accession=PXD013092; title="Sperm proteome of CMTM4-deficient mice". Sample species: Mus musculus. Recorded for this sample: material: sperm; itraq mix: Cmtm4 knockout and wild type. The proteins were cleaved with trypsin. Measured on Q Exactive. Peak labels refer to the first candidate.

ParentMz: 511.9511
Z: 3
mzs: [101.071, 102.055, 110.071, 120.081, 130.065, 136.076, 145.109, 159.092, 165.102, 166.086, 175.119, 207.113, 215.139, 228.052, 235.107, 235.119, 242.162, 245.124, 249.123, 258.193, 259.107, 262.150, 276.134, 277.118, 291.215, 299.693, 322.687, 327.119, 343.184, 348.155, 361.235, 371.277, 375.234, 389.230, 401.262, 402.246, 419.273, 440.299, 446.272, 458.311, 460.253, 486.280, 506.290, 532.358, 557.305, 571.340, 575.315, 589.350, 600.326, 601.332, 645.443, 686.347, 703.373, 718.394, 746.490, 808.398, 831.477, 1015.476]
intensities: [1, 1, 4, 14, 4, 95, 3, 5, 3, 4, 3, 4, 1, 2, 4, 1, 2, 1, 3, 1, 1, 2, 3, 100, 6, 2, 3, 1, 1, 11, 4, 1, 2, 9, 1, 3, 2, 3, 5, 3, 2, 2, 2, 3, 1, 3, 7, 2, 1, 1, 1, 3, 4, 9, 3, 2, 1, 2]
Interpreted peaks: 101.071: Imm-Q, 102.055: Imm-E, 145.109: tag ion, 175.119: y1, 245.124: y2-NH3, 258.193: b1, 262.150: y2, 343.184: y6-H2O++, 371.277: b2, 375.234: y3, 440.299: b3-H2O, 446.272: y4, 458.311: b3, 557.305: y5-H2O, 571.340: b4-H2O, 575.315: y5, 589.350: b4, 686.347: y6-NH3, 703.373: y6, 718.394: b5, 831.477: b6
Shortlist:
1. (+144.10)-LLSMELQEALSR [90%]
Modifications: an iTRAQ 4-plex tag on the N-terminus
Chemical formula: C63[13C]3H116N17[15N]O21S
Mass error: -2.6 ppm
Bonds covered: 11 of 11
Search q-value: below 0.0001
Stretches of unproven order: none